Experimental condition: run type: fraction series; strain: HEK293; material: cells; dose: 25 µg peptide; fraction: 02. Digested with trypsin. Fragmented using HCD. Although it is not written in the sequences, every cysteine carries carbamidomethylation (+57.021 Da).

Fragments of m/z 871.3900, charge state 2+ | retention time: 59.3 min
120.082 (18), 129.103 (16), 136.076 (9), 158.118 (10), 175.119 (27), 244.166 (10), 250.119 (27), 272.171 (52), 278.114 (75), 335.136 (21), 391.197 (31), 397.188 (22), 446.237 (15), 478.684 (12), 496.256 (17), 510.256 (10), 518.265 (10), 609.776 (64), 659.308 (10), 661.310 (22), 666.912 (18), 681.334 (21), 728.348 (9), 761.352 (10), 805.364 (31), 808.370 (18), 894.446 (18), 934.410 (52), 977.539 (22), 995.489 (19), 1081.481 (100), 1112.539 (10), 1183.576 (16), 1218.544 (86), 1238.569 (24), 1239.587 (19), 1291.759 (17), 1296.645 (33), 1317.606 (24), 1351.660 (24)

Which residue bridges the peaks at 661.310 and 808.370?
Gap of 147.060 observed, consistent with residue mass 147.068 for phenylalanine (F).

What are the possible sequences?
GYGFVHFETQ[+0.9840]EAAER, probable

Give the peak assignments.
1081.48 → y9
1218.54 → y10
278.11 → b3
609.78 → y10++
934.41 → y8
805.36 → y7
175.12 → y1
250.12 → a3
1317.61 → y11
661.31 → b6
120.08 → imm(F)
808.37 → b7
446.24 → y4
659.31 → y11++
761.35 → y13++
136.08 → imm(Y)

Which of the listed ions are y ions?
y1, y4, y7, y8, y9, y10, y11 and y13.

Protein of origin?
Polyadenylate-binding protein 1 (PABPC1, P11940), residues 139 to 153.

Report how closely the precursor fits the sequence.
The deviation from the calculated m/z of 871.3945 is -5.1 ppm.